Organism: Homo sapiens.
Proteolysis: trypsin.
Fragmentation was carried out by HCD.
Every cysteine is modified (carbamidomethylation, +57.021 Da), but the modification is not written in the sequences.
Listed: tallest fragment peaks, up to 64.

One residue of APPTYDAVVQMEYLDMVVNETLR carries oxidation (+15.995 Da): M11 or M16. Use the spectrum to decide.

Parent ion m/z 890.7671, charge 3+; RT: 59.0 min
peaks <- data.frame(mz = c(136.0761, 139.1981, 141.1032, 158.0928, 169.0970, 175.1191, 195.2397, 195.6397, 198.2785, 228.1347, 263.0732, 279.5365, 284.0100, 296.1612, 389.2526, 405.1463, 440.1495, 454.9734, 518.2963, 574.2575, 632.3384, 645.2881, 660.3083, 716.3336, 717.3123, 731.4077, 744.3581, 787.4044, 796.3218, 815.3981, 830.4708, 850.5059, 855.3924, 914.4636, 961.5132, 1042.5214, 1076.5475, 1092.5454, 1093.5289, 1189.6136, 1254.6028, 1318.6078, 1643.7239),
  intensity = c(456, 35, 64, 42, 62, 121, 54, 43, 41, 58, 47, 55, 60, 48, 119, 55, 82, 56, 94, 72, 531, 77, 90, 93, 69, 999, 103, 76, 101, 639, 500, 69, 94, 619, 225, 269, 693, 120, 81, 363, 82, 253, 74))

A fit to y9 at 1076.5475, y10 at 1189.6136 and b12 at 1318.6078 is obtained with M11 and not with M16. The peptide is APPTYDAVVQM[+15.9949]EYLDMVVNETLR, with the modification on M11.

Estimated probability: 99%
Marked peaks:
immonium Y 136.0761
a2 141.1032
y1-NH3 158.0928
b2 169.0970
y1 175.1191
internal-VQ 228.1347
internal-PPT 296.1612
y3 389.2526
internal-QM[+15.9949]E 405.1463
internal-M[+15.9949]EY 440.1495
y4 518.2963
y5 632.3384
b6 645.2881
b7 716.3336
y6 731.4077
a8 787.4044
b8 815.3981
y7 830.4708
b9 914.4636
y8 961.5132
b10 1042.5214
y9 1076.5475
y10 1189.6136
b12-CH4SO 1254.6028
b12 1318.6078